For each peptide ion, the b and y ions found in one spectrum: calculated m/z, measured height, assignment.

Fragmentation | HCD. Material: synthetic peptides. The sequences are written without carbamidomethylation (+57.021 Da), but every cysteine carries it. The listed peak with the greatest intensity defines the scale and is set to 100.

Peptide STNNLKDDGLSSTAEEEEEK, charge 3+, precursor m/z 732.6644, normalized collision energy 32
147.113	24	y1+
189.087	19	b2+
276.155	29	y2+
387.193	12	b7++
405.198	16	y3+
417.173	22	b4+
530.257	41	b5+
534.241	31	y4+
663.283	57	y5+
792.326	85	y6+
863.363	100	y7+
896.398	10	b17++
945.427	71	b9+
964.411	69	y8+
1051.443	61	y9+
1058.511	29	b10+
1138.475	63	y10+

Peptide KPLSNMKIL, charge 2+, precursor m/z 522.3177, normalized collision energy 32
132.102	26	y1+
226.155	12	b2+
245.186	37	y2+
339.239	11	b3+
373.281	7	y3+
400.228	12	b7++
426.271	4	b4+
456.770	53	b8++
458.270	11	y8++
540.314	9	b5+
671.354	100	b6+
705.396	10	y6+
799.449	85	b7+
818.480	9	y7+
915.533	26	y8+

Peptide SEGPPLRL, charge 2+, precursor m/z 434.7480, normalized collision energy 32
132.102	3	y1+
217.082	27	b2+
249.674	2	y4++
274.103	5	b3+
288.203	3	y2+
298.200	20	y5++
326.711	1	y6++
401.287	5	y3+
498.340	67	y4+
595.393	25	y5+
652.414	100	y6+
781.457	2	y7+

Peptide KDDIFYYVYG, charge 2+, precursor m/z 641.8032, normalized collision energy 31
239.103	100	y2+
244.129	7	b2+
338.171	3	y3+
359.156	6	b3+
472.240	8	b4+
473.221	2	b7++
604.287	1	b9++
619.309	14	b5+
782.372	44	b6+
945.435	55	b7+
1044.504	41	b8+

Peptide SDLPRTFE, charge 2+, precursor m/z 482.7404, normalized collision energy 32
148.060	7	y1+
203.066	16	b2+
295.129	2	y2+
316.150	2	b3+
325.169	5	y5++
381.711	1	y6++
552.278	4	y4+
649.330	100	y5+
670.352	2	b6+
762.414	19	y6+
817.420	2	b7+
877.441	4	y7+

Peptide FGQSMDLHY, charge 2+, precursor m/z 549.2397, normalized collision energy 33
182.081	97	y1+
205.097	39	b2+
319.140	100	y2+
333.156	14	b3+
432.224	43	y3+
547.251	35	y4+
678.292	28	y5+
765.324	84	y6+
950.404	68	y8+

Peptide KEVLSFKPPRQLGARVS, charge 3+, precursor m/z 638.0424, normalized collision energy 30
106.050	5	y1+
258.145	10	b2+
357.213	15	b3+
470.297	7	b4+
540.817	51	y10++
557.329	4	b5+
604.865	17	y11++
678.399	34	y12++
704.398	4	b6+
721.915	100	y13++
778.457	86	y14++
827.991	89	y15++
832.493	5	b7+
892.513	78	y16++

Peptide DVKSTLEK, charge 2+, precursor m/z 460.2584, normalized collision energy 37
147.113	100	y1+
276.155	35	y2+
353.211	21	y6++
389.239	20	y3+
490.287	19	y4+
577.319	88	y5+
705.414	56	y6+

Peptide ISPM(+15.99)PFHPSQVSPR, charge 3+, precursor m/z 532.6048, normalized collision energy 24
201.123	31	b2+
385.711	27	y7++
576.301	38	y10++
649.819	8	y11++
698.346	100	y12++
741.862	19	y13++
770.416	8	y7+
1151.596	4	y10+